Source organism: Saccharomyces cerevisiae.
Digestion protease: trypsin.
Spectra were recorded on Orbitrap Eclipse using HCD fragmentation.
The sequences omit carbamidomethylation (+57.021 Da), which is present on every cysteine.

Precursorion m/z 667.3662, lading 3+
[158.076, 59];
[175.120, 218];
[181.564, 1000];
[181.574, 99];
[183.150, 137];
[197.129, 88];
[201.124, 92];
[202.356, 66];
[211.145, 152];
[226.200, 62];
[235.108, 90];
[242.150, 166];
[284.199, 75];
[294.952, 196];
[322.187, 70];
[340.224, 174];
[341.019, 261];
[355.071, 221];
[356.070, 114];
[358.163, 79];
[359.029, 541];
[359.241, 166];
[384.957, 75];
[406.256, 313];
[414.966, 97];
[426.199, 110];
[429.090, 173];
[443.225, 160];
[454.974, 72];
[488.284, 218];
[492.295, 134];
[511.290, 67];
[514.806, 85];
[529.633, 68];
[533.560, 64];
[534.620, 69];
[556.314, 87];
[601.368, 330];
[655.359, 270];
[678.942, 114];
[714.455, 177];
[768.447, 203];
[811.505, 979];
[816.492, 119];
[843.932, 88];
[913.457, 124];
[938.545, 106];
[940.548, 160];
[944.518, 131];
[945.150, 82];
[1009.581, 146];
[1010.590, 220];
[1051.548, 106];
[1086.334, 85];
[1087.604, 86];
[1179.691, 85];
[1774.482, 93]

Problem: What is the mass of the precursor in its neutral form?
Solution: Neutral mass: 1999.077 Da; formula: (m/z − 1.00728) × 3.

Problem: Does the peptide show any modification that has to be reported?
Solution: No modifications to list.

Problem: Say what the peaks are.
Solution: {"175.120": "y1", "358.163": "int(EID)", "359.241": "y3", "406.256": "y7²⁺", "426.199": "b5-NH3", "443.225": "b5", "488.284": "y4", "556.314": "b6", "601.368": "y5", "714.455": "y6", "811.505": "y7", "913.457": "b9", "940.548": "y8"}

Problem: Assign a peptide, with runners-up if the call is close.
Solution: TGANVIEIDFEPLLELAR
How sure: firm

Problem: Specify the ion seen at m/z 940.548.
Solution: The peak at m/z 940.548 comes from y8, that is, the last 8 residues (EPLLELAR), charge 1+.

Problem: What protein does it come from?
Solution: Urea amidolyase (DUR1,2, P32528), residues 293 to 310.

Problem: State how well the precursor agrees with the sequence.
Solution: We calculate m/z 667.3615, so the error is +7.1 ppm.